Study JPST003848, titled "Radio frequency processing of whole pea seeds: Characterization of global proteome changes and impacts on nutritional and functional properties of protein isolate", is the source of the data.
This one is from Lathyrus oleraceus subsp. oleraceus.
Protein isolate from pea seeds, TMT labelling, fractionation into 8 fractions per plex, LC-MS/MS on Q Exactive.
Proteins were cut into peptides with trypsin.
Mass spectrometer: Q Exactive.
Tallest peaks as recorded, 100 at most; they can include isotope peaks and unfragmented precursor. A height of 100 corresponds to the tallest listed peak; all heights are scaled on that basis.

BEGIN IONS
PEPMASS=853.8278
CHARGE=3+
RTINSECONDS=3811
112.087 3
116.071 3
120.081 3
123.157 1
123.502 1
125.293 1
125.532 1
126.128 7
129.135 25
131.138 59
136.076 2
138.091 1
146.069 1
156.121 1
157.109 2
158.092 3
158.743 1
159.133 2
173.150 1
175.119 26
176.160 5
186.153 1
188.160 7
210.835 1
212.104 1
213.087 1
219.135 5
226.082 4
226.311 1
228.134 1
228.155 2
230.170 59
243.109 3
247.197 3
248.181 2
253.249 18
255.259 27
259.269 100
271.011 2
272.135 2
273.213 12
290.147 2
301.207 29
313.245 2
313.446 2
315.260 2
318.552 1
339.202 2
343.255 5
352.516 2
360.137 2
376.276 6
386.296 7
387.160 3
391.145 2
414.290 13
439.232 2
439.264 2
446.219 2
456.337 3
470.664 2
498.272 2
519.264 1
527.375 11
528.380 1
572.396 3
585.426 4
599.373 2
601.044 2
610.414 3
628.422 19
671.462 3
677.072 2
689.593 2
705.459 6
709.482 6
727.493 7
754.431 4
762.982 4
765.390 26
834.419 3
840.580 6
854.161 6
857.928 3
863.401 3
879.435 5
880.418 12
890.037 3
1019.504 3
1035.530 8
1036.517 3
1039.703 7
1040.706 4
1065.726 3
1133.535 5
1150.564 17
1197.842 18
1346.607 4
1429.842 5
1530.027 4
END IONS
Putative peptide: (tmt)-AILTVLK(tmt)PDDRNSFNLER
Reliability: confident, 98%
Other contenders: nothing close
Chemical formula: C108[13C]8H193N29[15N]2O33
Theoretical neutral mass: 2558.4586 Da
Mass error: +1.2 ppm
Matched intensity: 55%
Neutral mass: 2558.462 Da
Order taken from the database: P8-D9, S13-E17
Peaks accounted for: 131.14 (reporter ion) | 230.17 (tag ion) | 301.21 (b1) | 175.12 (y1) | 765.39 (y6) | 129.14 (reporter ion) | 628.42 (b4) | 1197.84 (b7) | 1150.56 (y9) | 414.29 (b2) | 273.21 (a1) | 527.38 (b3) | 1035.53 (y8) | 126.13 (reporter ion) | 727.49 (b5) | 386.30 (a2) | 705.46 (b9^2) | 709.48 (b5-18) | 840.58 (b6) | 879.44 (y7) | 1133.54 (y9-17) | 762.98 (b10^2) | 158.09 (y1-17) | 387.16 (DDR internal) | 112.09 (R-17 immonium) | 120.08 (F immonium) | 671.46 (TVLK(tmt) internal) | 610.41 (b4-18) | 157.11 (y1-18) | 528.38 (b3+i)